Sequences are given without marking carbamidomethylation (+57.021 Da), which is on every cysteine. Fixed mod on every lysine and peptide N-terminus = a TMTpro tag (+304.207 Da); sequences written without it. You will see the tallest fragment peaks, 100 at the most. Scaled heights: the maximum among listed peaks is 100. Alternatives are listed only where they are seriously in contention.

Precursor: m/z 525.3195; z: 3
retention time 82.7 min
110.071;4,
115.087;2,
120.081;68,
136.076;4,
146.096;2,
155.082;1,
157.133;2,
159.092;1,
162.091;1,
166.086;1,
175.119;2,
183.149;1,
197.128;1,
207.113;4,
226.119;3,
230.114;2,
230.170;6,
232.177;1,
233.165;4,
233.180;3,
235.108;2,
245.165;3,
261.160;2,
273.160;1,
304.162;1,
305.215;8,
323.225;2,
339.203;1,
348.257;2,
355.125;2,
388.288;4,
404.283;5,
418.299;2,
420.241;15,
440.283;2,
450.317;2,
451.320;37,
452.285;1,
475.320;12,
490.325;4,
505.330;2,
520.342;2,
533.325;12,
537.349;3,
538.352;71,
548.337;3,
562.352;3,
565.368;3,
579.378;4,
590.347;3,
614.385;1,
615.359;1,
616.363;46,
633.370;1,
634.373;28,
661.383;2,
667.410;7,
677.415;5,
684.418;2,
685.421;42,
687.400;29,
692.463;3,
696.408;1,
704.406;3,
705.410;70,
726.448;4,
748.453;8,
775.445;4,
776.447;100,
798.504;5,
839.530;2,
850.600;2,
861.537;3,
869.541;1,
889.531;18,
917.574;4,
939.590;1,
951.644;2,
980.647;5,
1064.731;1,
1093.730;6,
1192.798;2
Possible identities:
  DITAALFSK (prob. 99%)
Formula: C60[13C]14H122N12[15N]4O20
Precursor error: -0.4 ppm
Backbone bonds with an ion: 8 of 8
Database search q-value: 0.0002
Protein: WD and tetratricopeptide repeats protein 1 (Wdtc1, A6ISW4)
Position in protein: 477-485
Taxon: Rattus norvegicus
Stretches of unproven order: none
Explained peaks:
| m/z | ion |
|---|---|
| 776.447 | b5 |
| 538.352 | y2 |
| 705.410 | b4 |
| 120.081 | imm(F) |
| 616.363 | b3-H2O |
| 685.421 | y3 |
| 451.320 | y1 |
| 687.400 | b4-H2O |
| 634.373 | b3 |
| 889.531 | b6 |
| 420.241 | b1 |
| 533.325 | b2 |
| 305.215 | tag ion |
| 748.453 | a5 |
| 667.410 | y3-H2O |
| 677.415 | a4 |
| 798.504 | y4 |
| 233.165 | internal-LF-CO |
| 207.113 | internal-FS-CO |
| 861.537 | a6 |
| 520.342 | y2-H2O |
| 235.108 | internal-FS |
| 261.160 | internal-LF |
| 505.330 | a2 |
| 869.541 | y5 |

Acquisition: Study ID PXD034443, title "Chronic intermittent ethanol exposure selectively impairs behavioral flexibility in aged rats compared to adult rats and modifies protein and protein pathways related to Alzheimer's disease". Sample origin: Rattus norvegicus. Conditions of this sample: material: hippocampus; time: young adult (8 weeks old at start); tmt mix: ethanol gavage and water gavage rats; fraction: 16. Cleavage enzyme: trypsin. The data come from Q Exactive HF.